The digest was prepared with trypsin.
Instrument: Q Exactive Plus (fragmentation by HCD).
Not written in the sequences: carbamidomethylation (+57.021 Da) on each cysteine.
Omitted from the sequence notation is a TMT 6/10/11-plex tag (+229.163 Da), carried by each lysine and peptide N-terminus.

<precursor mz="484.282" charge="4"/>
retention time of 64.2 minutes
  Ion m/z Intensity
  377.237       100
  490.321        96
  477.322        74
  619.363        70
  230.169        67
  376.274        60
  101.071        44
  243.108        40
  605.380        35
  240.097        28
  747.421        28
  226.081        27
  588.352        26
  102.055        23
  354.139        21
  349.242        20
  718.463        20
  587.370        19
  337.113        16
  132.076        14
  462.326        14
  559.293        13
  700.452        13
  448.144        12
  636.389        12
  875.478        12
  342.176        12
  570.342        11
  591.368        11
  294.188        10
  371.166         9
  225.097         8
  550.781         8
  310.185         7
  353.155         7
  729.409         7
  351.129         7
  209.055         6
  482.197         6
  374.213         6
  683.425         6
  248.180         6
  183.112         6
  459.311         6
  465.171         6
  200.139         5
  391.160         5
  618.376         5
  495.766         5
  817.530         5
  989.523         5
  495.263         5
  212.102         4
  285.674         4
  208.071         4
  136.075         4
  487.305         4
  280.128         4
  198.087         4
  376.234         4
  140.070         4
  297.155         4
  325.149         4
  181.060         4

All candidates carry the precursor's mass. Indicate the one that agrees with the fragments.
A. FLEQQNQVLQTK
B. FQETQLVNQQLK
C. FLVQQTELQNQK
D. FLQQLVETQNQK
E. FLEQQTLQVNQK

It's A: FLEQQNQVLQTK. Matches (b and y ions) = 11 for A, 2 for B, 4 for C, 4 for D and 7 for E.

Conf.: 0.99
Peak labels: imm Q 101.071; imm E 102.055; cleaved tag 230.169; int. QN 243.108; y3-H2O²⁺ 294.188; int. NQV 342.176; a1 349.242; int. QQN 371.166; y1 376.274; b1 377.237; y2-H2O 459.311; a2 462.326; y2 477.322; b2 490.321; y3-H2O 587.370; y3-NH3 588.352; a3 591.368; y3 605.380; b3 619.363; y4-H2O 700.452; y4 718.463; b4-H2O 729.409; b4 747.421; y5 817.530; b5 875.478; b6 989.523